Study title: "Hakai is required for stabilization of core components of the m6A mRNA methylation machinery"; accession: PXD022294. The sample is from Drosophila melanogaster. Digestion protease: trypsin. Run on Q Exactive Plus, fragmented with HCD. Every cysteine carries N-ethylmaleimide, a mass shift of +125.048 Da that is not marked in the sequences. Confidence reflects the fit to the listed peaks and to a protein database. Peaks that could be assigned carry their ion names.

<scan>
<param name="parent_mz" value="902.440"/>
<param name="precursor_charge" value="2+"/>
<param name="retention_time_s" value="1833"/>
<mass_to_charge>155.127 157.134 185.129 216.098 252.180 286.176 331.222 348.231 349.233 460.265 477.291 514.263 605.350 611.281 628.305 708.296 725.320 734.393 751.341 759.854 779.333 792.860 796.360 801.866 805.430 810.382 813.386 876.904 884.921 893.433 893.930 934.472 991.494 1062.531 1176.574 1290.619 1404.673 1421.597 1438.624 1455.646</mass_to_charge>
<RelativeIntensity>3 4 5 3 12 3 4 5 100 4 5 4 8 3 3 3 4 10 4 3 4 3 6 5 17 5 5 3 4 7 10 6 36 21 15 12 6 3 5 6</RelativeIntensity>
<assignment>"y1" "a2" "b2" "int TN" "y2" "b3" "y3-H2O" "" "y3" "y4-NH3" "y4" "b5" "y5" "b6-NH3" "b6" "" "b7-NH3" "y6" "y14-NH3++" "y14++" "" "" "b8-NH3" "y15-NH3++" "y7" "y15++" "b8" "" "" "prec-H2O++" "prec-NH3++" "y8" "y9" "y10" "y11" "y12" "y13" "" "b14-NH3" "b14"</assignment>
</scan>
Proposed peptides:
  ALTNNNNAGEAEQQPPK(+8.01) - 0.99
Mods: a heavy SILAC label on K17
Molecular formula: C67[13C]6H118N22[15N]2O29
Monoisotopic mass: 1802.8639 Da
Backbone bonds with an ion: 15 of 16
From protein: Regulator of chromosome condensation (Rcc1, P25171)